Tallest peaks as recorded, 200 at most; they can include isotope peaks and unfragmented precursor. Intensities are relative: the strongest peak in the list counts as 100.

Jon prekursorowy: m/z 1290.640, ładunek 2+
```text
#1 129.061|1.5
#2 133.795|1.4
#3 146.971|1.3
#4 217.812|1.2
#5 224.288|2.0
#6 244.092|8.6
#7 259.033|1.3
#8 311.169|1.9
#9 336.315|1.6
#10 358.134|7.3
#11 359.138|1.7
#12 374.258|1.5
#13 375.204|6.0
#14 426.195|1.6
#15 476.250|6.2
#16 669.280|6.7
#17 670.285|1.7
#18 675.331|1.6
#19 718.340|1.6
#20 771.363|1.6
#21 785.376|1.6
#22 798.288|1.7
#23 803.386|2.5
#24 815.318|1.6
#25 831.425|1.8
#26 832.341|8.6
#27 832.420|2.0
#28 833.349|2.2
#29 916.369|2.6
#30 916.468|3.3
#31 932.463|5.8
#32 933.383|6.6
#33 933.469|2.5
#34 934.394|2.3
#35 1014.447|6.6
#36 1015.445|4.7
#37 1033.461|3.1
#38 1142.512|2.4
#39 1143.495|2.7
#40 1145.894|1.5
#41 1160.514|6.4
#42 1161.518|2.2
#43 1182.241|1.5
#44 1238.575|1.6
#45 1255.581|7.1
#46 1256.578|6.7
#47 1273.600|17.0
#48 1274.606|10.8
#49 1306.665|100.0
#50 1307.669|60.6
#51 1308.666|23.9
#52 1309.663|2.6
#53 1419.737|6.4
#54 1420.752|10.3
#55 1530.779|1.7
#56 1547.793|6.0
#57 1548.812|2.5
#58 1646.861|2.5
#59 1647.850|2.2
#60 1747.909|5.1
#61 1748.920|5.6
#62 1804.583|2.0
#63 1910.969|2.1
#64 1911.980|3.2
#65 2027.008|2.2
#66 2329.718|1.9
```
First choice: NENPVDYTVQIPPSTTYAITPMK isolated at M+1 (high, 90%)
Modifications: none | Elemental formula: C115H179N27O38S | Bond coverage: 10 of 22 | Protein: Interleukin enhancer-binding factor 3 (ILF3, Q12906) | Protein's organism: Homo sapiens | Order taken from the database: N1-E2, P4-D6, P12-I19, P21-K23
Fragment ions:
mz,ion
244.09,b2+
311.17,internal NPV
358.13,b3+
359.14,b3+ isotope
375.20,y3+
426.20,internal NPVD
476.25,y4+
669.28,b6+
670.29,b6+ isotope
675.33,internal PVDYTV
815.32,b7-NH3+
832.34,b7+
833.35,b7+ isotope
916.37,b8-NH3+
933.38,b8+
934.39,b8+ isotope
1014.45,b9-H2O+
1015.45,b9-H2O+ isotope
1142.51,b10-H2O+
1143.50,b10-NH3+
1160.51,b10+
1161.52,b10+ isotope
1255.58,b11-H2O+
1256.58,b11-H2O+ isotope
1273.60,b11+
1274.61,b11+ isotope
1306.67,y12+
1307.67,y12+ isotope
1308.67,y12+ 2nd isotope
1309.66,y12+ 3rd isotope
1419.74,y13+
1420.75,y13+ isotope
1530.78,y14-NH3+
1547.79,y14+
1646.86,y15+
1647.85,y15+ isotope
1747.91,y16+
1748.92,y16+ isotope
1910.97,y17+
1911.98,y17+ isotope

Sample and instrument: Sample: Homo sapiens. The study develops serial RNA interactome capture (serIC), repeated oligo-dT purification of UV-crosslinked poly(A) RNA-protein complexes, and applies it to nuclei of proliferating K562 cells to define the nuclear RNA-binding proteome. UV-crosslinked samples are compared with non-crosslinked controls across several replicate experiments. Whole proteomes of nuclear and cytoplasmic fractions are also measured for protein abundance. Experimental condition: strain: K562; material: nuclei; treatment: UV crosslinking; dose: 0.4 J/cm2 UVC; extract: serial poly(A) RNA interactome capture; method: nanoLC-MS/MS Q Exactive Plus, data-dependent; fraction: strong anion exchange pH 8. Protein cleavage by trypsin. Fragmentation was carried out by HCD.